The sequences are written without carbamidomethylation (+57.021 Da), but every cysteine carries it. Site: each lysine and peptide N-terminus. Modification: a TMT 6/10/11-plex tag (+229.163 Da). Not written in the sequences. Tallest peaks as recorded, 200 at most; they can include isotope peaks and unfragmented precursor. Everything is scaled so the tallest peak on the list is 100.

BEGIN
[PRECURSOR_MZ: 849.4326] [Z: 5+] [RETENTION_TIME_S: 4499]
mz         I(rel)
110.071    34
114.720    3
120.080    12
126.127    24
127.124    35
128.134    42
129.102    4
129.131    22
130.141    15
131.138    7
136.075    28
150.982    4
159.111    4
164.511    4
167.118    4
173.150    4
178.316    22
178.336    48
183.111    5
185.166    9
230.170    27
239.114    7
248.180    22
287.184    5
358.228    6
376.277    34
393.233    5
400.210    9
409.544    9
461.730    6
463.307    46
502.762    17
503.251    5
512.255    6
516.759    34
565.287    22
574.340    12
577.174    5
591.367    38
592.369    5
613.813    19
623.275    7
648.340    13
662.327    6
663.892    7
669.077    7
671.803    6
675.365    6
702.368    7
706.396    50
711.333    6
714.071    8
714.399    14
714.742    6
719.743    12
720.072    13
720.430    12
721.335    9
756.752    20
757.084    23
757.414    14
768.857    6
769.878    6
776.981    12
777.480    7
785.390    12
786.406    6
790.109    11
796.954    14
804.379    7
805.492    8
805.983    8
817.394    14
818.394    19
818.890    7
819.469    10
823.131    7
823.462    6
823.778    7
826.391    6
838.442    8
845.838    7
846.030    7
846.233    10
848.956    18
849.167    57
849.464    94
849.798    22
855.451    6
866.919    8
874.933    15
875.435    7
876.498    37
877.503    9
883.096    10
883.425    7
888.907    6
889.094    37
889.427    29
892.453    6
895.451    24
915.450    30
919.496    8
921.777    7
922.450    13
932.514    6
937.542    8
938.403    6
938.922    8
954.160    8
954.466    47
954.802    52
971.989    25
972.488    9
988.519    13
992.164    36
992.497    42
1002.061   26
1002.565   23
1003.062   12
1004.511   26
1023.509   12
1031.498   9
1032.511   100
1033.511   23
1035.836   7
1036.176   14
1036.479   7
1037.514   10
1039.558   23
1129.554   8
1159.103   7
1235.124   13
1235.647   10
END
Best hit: YGPQYGHPPPPPPPPEYGPHADSPVLMVYGLDQSK (prob. 99%)
Modifications: only the fixed ones
Calculated mass: 4242.1290 Da
Precursor error: -0.6 ppm
Share of listed intensity explained: 49%
Cleavages seen: 17 of 34
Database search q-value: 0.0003
From protein: Heterogeneous nuclear ribonucleoprotein L (HNRNPL, P14866)
Position in protein: 359-393
Protein's organism: Homo sapiens
Precursor neutral mass: 4242.127 Da
Marked peaks: 110.071 -> Imm-H | 126.127 -> tag reporter | 127.124 -> tag reporter | 128.134 -> tag reporter | 129.131 -> tag reporter | 130.141 -> tag reporter | 131.138 -> tag reporter | 136.075 -> Imm-Y | 230.170 -> whole tag | 287.184 -> y3-H2O^2 | 376.277 -> y1 | 393.233 -> b1 | 463.307 -> y2 | 516.759 -> b7^2 | 565.287 -> b8^2 | 574.340 -> y3-NH3 | 591.367 -> y3 | 592.369 -> y3 13C | 613.813 -> b9^2 | 675.365 -> b4 | 706.396 -> y4 | 819.469 -> y5 | 845.838 -> parent-H2O^5 | 846.030 -> parent-NH3^5 | 846.233 -> parent-NH3^5 13C | 876.498 -> y6 | 877.503 -> y6 13C | 889.094 -> b23^3 | 889.427 -> b23^3 13C | 895.451 -> b6 | 954.466 -> b25^3 | 954.802 -> b25^3 13C | 992.164 -> b26^3 | 992.497 -> b26^3 13C | 1004.511 -> a7 | 1032.511 -> b7 | 1033.511 -> b7 13C | 1035.836 -> b27^3 | 1036.176 -> b27^3 13C | 1039.558 -> y7 | 1129.554 -> b8

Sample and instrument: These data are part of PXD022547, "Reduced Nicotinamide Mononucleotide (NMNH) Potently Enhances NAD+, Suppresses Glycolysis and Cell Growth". The biological source of the sample is Homo sapiens. Sample details: material: cultured cells. Protease: trypsin. The peptide ions were fragmented by HCD; the mass spectrometer was Orbitrap Fusion Lumos.